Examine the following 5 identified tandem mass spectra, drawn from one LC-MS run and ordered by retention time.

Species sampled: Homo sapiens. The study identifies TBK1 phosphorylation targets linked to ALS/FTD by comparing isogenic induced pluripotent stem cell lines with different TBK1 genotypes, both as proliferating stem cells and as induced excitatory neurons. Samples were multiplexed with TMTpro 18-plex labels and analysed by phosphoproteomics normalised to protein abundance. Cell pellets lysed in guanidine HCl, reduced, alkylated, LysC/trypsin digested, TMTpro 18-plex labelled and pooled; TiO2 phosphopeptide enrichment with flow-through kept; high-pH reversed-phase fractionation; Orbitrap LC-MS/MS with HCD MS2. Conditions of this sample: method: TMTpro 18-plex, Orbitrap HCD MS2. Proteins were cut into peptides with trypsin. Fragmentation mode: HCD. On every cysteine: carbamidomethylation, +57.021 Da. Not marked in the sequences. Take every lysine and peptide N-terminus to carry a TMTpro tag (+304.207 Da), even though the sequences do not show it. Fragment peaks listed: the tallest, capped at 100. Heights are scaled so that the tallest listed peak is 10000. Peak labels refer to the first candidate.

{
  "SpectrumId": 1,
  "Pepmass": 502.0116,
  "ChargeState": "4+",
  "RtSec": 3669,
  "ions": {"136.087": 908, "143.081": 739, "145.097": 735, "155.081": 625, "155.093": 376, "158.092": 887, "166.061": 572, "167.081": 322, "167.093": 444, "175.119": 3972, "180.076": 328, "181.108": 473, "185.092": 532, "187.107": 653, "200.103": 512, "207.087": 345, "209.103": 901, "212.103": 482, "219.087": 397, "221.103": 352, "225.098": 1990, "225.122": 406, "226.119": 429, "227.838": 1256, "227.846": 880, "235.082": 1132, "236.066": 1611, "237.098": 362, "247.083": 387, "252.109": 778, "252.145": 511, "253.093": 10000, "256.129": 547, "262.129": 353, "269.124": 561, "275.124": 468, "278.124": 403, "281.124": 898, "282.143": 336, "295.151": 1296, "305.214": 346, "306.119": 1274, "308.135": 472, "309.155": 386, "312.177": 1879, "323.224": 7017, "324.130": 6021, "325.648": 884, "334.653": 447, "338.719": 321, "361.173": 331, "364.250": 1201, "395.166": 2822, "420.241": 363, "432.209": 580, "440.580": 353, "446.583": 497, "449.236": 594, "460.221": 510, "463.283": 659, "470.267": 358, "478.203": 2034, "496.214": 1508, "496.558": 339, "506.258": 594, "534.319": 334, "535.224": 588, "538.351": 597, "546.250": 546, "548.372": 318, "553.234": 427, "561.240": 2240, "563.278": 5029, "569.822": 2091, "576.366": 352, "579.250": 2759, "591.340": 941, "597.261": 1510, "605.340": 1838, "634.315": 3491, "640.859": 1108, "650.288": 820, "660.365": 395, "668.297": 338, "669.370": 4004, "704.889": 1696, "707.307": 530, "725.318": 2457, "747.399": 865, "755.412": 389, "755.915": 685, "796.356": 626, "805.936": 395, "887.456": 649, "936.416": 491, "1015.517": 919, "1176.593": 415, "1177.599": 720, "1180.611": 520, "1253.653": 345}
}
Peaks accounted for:
175.119 → y1 +R
312.177 → y2 +H
449.236 → y3 +H
225.122 → y3 2+
506.258 → y4 +G
563.278 → y5 +G
282.143 → y5 2+
634.315 → y6 +A
747.399 → y7 +L
420.241 → b1 +D
158.092 → y1-NH3
295.151 → y2-NH3
432.209 → y3-NH3
546.250 → y5-NH3
887.456 → y9-H2O
1015.517 → y11-H2O
305.214 → whole tag
First choice: DHAATTAGAASLAGGHHR (confidence 0.90)
Modified residues: only the fixed ones
Protein: General transcription factor IIE subunit 1 (GTF2E1, P29083)
Residues the ladder does not order: H2-S11

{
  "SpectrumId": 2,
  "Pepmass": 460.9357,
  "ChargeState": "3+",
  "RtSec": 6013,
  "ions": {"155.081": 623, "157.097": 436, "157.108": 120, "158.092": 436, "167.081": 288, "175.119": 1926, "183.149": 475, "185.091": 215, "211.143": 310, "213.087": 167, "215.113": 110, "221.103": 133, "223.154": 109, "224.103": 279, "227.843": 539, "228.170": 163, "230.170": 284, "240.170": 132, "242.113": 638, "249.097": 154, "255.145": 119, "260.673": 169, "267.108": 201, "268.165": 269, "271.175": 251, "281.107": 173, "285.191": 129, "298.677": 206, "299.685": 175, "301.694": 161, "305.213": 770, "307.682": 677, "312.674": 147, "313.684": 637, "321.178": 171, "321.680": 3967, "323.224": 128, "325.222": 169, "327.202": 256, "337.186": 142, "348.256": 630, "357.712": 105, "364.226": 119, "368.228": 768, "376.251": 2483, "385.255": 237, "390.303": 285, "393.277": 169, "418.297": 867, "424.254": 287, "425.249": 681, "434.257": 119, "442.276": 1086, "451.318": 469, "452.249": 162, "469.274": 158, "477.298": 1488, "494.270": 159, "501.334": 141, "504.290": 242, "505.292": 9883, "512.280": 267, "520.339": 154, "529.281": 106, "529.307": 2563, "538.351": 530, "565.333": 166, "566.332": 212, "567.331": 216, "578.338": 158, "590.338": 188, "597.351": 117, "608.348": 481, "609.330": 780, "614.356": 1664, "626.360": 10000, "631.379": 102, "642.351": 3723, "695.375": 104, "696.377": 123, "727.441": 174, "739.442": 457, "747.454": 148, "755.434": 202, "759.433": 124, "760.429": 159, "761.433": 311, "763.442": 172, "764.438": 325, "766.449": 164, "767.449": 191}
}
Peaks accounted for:
175.119 → y1 +R
385.255 → y3 +PL
442.276 → y4 +G
529.307 → y5 +S
626.360 → y6 +P
313.684 → y6 2+
739.442 → y7 +I
376.251 → b1 +A
505.292 → b2 +E
642.351 → b3 +H
321.680 → b3 2+
755.434 → b4 +I
157.108 → y1-H2O
158.092 → y1-NH3
271.175 → y2-NH3
368.228 → y3-NH3
425.249 → y4-NH3
512.280 → y5-NH3
608.348 → y6-H2O
609.330 → y6-NH3
494.270 → y9-H2O 2+
312.674 → b3-H2O 2+
348.256 → a1
477.298 → a2
614.356 → a3
727.441 → a4
155.081 → internal GP
157.097 → internal PS-CO
167.081 → internal PS-H2O
183.149 → internal IP-CO
185.091 → internal PS
211.143 → internal IP
224.103 → internal PSG-H2O
242.113 → internal PSG
249.097 → internal EH-H2O
267.108 → internal EH
268.165 → internal GPL
452.249 → internal PSGPL
305.213 → whole tag
First choice: AEHIPSGPLR (confidence 0.99)
Modified residues: only the fixed ones
Protein: Protein PRRC2C (PRRC2C, Q9Y520)
Residues the ladder does not order: P8-L9

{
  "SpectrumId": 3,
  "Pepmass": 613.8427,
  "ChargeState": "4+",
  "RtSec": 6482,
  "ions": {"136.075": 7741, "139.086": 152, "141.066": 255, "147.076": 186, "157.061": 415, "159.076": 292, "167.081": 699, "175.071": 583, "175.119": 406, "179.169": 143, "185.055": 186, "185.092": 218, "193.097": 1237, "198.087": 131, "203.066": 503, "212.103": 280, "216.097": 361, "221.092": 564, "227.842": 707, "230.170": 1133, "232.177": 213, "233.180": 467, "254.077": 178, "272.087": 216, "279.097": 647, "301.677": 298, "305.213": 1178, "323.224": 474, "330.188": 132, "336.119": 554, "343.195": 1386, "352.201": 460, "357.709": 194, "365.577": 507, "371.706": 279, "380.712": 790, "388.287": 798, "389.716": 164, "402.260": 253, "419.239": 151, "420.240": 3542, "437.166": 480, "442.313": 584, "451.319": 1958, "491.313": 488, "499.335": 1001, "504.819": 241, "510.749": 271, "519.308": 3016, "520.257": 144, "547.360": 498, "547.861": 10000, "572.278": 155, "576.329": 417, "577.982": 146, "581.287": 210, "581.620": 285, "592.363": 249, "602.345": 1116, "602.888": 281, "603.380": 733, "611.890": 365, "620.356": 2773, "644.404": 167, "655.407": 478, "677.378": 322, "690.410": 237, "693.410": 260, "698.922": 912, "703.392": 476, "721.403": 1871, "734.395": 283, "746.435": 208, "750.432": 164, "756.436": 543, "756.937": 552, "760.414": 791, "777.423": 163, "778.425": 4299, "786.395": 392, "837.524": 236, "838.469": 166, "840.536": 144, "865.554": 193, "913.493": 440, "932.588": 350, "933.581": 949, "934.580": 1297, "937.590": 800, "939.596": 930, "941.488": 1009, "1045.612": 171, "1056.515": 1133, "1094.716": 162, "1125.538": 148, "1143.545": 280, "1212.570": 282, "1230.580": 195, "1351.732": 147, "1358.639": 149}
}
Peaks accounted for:
451.319 → y1 +K
442.313 → y2 2+ +K
499.335 → y3 2+ +N
1094.716 → y4 +P
547.861 → y4 2+
365.577 → y4 3+
611.890 → y5 2+ +Q
655.407 → y6 2+ +S
698.922 → y7 2+ +S
756.436 → y8 2+ +D
577.982 → y10 3+ +GY
420.240 → b1 +D
519.308 → b2 +V
620.356 → b3 +T
721.403 → b4 +T
778.425 → b5 +G
941.488 → b6 +Y
1056.515 → b7 +D
1143.545 → b8 +S
1230.580 → b9 +S
1358.639 → b10 +Q
603.380 → y5-NH3 2+
690.410 → y7-NH3 2+
602.345 → b3-H2O
703.392 → b4-H2O
760.414 → b5-H2O
1125.538 → b8-H2O
1212.570 → b9-H2O
491.313 → a2
592.363 → a3
693.410 → a4
750.432 → a5
913.493 → a6
141.066 → internal TG-H2O
147.076 → internal SS-CO
157.061 → internal SS-H2O
159.076 → internal TG
175.071 → internal SS
185.055 → internal DS-H2O
193.097 → internal GY-CO
198.087 → internal SQ-H2O
203.066 → internal DS
212.103 → internal PN
216.097 → internal SQ
221.092 → internal GY
279.097 → internal YD
336.119 → internal GYD
437.166 → internal TGYD
644.404 → internal PNK
136.075 → immonium Y
305.213 → whole tag
756.937 → y8 2+ isotope
First choice: DVTTGYDSSQPNKK (confidence 0.99)
Modified residues: only the fixed ones
Protein: Glucose 1,6-bisphosphate synthase (PGM2L1, Q6PCE3)
Residues the ladder does not order: none

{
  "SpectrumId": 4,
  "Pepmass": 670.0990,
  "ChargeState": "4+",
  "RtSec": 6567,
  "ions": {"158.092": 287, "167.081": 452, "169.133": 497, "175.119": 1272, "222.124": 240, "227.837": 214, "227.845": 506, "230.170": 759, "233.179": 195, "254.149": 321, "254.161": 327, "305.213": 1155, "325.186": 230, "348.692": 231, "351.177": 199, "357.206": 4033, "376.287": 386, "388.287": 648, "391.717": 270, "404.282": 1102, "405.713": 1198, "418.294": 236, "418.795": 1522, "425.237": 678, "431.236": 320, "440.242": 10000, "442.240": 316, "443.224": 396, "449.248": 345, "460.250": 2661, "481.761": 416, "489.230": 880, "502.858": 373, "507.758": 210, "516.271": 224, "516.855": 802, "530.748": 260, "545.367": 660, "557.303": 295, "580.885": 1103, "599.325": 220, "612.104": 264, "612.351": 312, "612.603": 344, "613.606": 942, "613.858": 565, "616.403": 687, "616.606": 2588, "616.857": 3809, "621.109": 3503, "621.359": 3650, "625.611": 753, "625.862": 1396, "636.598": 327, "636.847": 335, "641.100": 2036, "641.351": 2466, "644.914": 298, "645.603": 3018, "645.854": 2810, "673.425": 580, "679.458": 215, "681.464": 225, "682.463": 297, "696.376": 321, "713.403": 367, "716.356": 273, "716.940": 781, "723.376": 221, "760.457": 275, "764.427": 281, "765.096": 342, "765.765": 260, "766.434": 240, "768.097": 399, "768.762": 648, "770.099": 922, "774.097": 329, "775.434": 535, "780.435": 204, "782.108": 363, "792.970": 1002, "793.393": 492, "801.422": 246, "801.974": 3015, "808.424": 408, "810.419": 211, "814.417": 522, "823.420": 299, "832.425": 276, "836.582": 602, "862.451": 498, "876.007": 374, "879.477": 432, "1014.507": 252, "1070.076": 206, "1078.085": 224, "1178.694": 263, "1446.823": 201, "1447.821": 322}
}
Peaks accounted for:
175.119 → y1 +R
460.250 → y4 +PST
713.403 → y6 +PR
357.206 → y6 2+
489.230 → y8 2+ +PS[Phospho]
404.282 → b1 +V
836.582 → b2 +K
418.795 → b2 2+
516.855 → b4 2+ +PV
545.367 → b5 2+ +G
580.885 → b6 2+ +A
616.403 → b7 2+ +A
644.914 → b8 2+ +G
673.425 → b9 2+ +G
716.940 → b10 2+ +S
760.457 → b11 2+ +S
158.092 → y1-NH3
442.240 → y4-H2O
443.224 → y4-NH3
599.325 → y5-NH3
696.376 → y6-NH3
348.692 → y6-NH3 2+
391.717 → y7-H3PO4 2+
879.477 → y8-H3PO4
440.242 → y8-H3PO4 2+
530.748 → y9-H3PO4 2+
801.974 → b12-H3PO4 2+
376.287 → a1
645.603 → prec-H3PO4 4+
254.149 → internal PVG
254.161 → internal PR
325.186 → internal PVGA
305.213 → whole tag
645.854 → prec-H3PO4 4+ isotope
First choice: VKPVGAAGGSST[Phospho]PS[Phospho]PRPSTR (confidence 0.98)
Modified residues: phosphorylation on T12 and phosphorylation on S14
Protein: Killer cell lectin-like receptor subfamily G member 2 (KLRG2, A4D1S0)
Residues the ladder does not order: P3-V4, P13-S14, P15-R16, P17-T19

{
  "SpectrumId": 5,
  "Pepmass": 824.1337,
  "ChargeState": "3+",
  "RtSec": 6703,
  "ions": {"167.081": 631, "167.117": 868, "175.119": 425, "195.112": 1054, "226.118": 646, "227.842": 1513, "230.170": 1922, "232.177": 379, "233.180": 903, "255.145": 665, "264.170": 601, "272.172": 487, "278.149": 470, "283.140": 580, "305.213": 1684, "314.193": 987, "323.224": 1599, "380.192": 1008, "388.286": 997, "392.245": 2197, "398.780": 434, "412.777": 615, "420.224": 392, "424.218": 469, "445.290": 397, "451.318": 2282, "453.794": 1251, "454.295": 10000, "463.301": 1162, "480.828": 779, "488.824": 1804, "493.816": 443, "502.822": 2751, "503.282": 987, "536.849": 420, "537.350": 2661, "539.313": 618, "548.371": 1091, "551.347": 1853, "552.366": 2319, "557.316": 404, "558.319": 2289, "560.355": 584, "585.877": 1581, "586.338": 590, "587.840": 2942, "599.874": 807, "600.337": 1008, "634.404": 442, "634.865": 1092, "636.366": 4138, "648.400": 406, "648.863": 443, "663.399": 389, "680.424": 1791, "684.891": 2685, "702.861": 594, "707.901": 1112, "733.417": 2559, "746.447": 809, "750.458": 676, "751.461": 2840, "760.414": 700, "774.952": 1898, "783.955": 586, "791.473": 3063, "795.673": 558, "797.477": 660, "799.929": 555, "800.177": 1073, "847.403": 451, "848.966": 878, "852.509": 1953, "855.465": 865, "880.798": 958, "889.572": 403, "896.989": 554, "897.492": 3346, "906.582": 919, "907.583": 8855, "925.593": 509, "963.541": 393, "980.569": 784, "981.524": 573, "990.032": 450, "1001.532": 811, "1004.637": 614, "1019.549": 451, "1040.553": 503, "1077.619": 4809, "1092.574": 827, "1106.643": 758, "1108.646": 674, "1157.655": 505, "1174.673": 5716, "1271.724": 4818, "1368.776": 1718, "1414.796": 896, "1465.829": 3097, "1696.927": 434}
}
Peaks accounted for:
451.318 → y1 +K
552.366 → y2 +T
680.424 → y3 +Q
751.461 → y4 +A
852.509 → y5 +T
980.569 → y6 +Q
1077.619 → y7 +P
539.313 → y7 2+
1174.673 → y8 +P
587.840 → y8 2+
1271.724 → y9 +P
636.366 → y9 2+
1368.776 → y10 +P
684.891 → y10 2+
1465.829 → y11 +P
733.417 → y11 2+
392.245 → b1 +S
412.777 → b2 2+ +K
503.282 → b3 2+ +T[Phospho]
600.337 → b5 2+ +PP
648.863 → b6 2+ +P
663.399 → y3-NH3
963.541 → y6-NH3
1157.655 → y8-NH3
907.583 → b3-H3PO4
454.295 → b3-H3PO4 2+
1004.637 → b4-H3PO4
502.822 → b4-H3PO4 2+
551.347 → b5-H3PO4 2+
599.874 → b6-H3PO4 2+
648.400 → b7-H3PO4 2+
1001.532 → b13-H2O 2+
791.473 → prec-H3PO4 3+
167.117 → internal PP-CO
195.112 → internal PP
226.118 → internal PQ
420.224 → internal PPPQ
424.218 → internal PPQT
305.213 → whole tag
First choice: SKT[Phospho]PPPPPQTAQTK (confidence 0.99)
Modified residues: phosphorylation on T3
Protein: Adenomatous polyposis coli protein (APC, P25054)
Residues the ladder does not order: none